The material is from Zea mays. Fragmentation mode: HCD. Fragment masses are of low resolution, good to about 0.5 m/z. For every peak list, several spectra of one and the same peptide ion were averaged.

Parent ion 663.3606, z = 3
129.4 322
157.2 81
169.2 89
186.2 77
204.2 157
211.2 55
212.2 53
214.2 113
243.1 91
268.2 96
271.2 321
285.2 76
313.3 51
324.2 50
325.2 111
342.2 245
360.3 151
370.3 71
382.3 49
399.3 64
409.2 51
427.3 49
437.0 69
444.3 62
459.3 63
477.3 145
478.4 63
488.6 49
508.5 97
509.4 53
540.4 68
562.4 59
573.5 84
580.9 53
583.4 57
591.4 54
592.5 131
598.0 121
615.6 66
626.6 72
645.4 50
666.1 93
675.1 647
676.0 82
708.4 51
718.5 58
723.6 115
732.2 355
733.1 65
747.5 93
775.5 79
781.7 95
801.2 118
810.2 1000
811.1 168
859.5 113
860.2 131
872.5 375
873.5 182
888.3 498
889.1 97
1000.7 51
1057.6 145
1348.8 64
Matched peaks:
- y2, 204.2
- b3, 214.2
- a4, 243.1
- b4, 271.2
- y3-H2O, 285.2
- y4-H2O or a5, 342.2
- y4, 360.3
- b5, 370.3
- b6-H2O, 409.2
- b6, 427.3
- y10(2+), 437.0
- y5, 459.3
- b17(3+), 477.3
- y19(3+), 573.5
- y20(3+), 592.5
- y13(2+), 598.0
- y14(2+), 626.6
- y15-H2O(2+), 666.1
- y15(2+), 675.1
- y8, 718.5
- y16(2+), 732.2
- y9, 775.5
- y17(2+), 781.7
- y18-H2O(2+), 801.2
- y18(2+), 810.2
- y19(2+), 859.5
- y10, 872.5
- y10+i, 873.5
- y20(2+), 888.3
- y11, 1000.7
- y12, 1057.6
- y15, 1348.8
Sequence: GGVGVGVNPGHGKPGGTTVGVGK 0.99
Elemental formula: C85H142N28O27
Monoisotopic mass: 1987.0599 Da
Matched intensity: 69%
Cleavages seen: 17 of 22